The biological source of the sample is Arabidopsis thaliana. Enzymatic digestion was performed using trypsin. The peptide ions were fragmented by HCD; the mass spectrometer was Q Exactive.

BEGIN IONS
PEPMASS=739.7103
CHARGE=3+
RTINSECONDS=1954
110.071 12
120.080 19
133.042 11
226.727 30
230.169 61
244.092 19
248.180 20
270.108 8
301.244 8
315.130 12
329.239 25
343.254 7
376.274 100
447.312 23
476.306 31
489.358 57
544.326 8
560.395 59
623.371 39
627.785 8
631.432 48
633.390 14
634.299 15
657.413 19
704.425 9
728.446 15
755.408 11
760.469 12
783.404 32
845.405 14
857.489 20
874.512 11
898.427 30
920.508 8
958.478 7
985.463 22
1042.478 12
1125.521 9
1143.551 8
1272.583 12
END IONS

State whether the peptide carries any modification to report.
Yes, it carries a TMT 6/10/11-plex tag on the N-terminus, carbamidomethylation on C4, deamidation on N5 and a TMT 6/10/11-plex tag on K16.

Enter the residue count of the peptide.
16 residues.

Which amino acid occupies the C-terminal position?
K, that is, lysine.

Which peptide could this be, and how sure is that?
#1 [TMT6plex]-VFFC[Carbamidomethyl]N[Deamidated]SGTEANEAAIK[TMT6plex]: 0.99

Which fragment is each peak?
y1 = 376.274, cleaved tag = 230.169, y3 = 560.395, y2 = 489.358, y4 = 631.432, b3 = 623.371, b4 = 783.404, b2 = 476.306, b5 = 898.427, b1 = 329.239, b6 = 985.463, y6-NH3 = 857.489, immonium F = 120.080, int(NE) = 244.092, b7 = 1042.478, y5 = 760.469, int(EAN) = 315.130, b9 = 1272.583, y6 = 874.512, a4 = 755.408, immonium C(cam) = 133.042, b8-H2O = 1125.521, a1 = 301.244, b8 = 1143.551

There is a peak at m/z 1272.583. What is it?
Identity of m/z 1272.583: b9 - the first 9 residues (VFFCNSGTE), charge 1+.